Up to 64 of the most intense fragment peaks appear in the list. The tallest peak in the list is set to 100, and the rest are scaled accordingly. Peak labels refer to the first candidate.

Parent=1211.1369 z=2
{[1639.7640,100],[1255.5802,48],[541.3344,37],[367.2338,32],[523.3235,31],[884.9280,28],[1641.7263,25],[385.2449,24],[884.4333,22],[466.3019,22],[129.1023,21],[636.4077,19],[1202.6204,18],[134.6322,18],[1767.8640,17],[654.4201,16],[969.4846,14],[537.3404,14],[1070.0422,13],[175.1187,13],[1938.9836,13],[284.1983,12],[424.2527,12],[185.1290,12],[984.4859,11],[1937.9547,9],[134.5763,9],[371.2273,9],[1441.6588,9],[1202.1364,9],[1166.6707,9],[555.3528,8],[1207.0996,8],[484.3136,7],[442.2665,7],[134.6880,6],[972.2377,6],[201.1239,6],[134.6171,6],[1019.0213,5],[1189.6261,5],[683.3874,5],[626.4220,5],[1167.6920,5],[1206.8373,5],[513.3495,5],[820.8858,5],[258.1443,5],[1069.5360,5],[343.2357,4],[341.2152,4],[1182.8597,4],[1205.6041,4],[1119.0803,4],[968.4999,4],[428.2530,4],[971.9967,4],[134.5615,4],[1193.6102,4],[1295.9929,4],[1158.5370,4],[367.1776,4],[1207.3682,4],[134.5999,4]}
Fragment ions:
- y1 +R, 175.1187
- y8, 984.4859
- y9 +C(pam), 1158.5370
- y10 +P, 1255.5802
- y11 +W, 1441.6588
- y13 +PT, 1639.7640
- y14 +K, 1767.8640
- y14^2, 884.4333
- y16 +GI, 1937.9547
- y16^2, 969.4846
- y17^2 +V, 1019.0213
- y18^2 +T, 1069.5360
- y19^2 +V, 1119.0803
- b2 +AL, 185.1290
- b3 +V, 284.1983
- b4 +T, 385.2449
- b5 +V, 484.3136
- b6 +G, 541.3344
- b7 +I, 654.4201
- b4-18, 367.2338
- b5-18, 466.3019
- b6-18, 523.3235
- b7-18, 636.4077
- a7, 626.4220
- p-18^2, 1202.1364
- p-17^2, 1202.6204
- internal VT, 201.1239
- internal TVG, 258.1443
- internal TVGI, 371.2273
- y14^2 iso1, 884.9280
Candidates, best first: {"ALVTVGIKPTWPC(pam)PSYGYIER": "90%"}
Mods: propionamide on C13
Elemental formula: C113H173N27O30S
Theoretical neutral mass: 2420.2562 Da
Share of listed intensity explained: 68%
Backbone bonds with an ion: 12 of 20
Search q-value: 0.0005
Protein match: mannose-1-phosphate guanylyltransferase (Amuc_1192, B2URD2)
Species: Akkermansia muciniphila
Order not fixed by the main ion series: A1-L2, P9-T10, P14-E20

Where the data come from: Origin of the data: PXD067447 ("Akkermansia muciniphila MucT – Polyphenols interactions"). Sample: Akkermansia muciniphila ATCC BAA-835. Conditions of this sample: strain: MucT (ATCC BAA-835); material: cells; medium: basal medium; treatment: vehicle control; time: 12 h. Enzyme: trypsin. Measured on Orbitrap Exploris 480 (HCD).